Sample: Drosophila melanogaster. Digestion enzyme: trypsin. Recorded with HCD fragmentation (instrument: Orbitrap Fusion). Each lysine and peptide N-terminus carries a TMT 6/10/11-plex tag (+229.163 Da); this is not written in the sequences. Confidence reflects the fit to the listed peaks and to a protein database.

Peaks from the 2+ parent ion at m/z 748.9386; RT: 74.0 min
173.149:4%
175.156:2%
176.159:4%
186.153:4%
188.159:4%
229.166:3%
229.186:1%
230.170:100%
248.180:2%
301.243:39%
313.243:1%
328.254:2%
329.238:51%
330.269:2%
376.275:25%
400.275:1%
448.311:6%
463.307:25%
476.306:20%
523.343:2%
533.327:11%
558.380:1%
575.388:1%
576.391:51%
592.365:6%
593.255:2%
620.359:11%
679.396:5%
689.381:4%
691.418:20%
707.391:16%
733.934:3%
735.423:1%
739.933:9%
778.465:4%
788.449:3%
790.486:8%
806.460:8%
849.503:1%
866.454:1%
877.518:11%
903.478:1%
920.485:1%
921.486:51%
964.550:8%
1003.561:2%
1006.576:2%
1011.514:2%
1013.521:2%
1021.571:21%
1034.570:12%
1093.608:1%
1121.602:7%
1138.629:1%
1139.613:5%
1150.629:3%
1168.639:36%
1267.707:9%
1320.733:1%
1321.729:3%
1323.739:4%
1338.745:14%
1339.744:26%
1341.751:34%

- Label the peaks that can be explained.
  whole tag = 230.170 | a1 = 301.243 | b1 = 329.238 | y1 = 376.275 | a2 = 448.311 | y2 = 463.307 | b2 = 476.306 | b3 = 533.327 | y3-H2O = 558.380 | y3 = 576.391 | a4 = 592.365 | b4 = 620.359 | a5 = 679.396 | b5-H2O = 689.381 | y4 = 691.418 | b5 = 707.391 | p-H2O(2+) = 739.933 | a6 = 778.465 | b6-H2O = 788.449 | y5 = 790.486 | b6 = 806.460 | y6 = 877.518 | b7-H2O = 903.478 | b7 = 921.486 | y7 = 964.550 | y8-H2O = 1003.561 | a8 = 1006.576 | y8 = 1021.571 | b8 = 1034.570 | a9 = 1093.608 | b9 = 1121.602 | y9-H2O = 1150.629 | y9 = 1168.639

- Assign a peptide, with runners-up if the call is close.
  VFGSSVDLSK
Probability: 99%

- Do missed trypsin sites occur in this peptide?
  No missed cleavages.

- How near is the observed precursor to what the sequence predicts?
  The theoretical value, m/z 748.9399, yields a relative error of -1.7 ppm.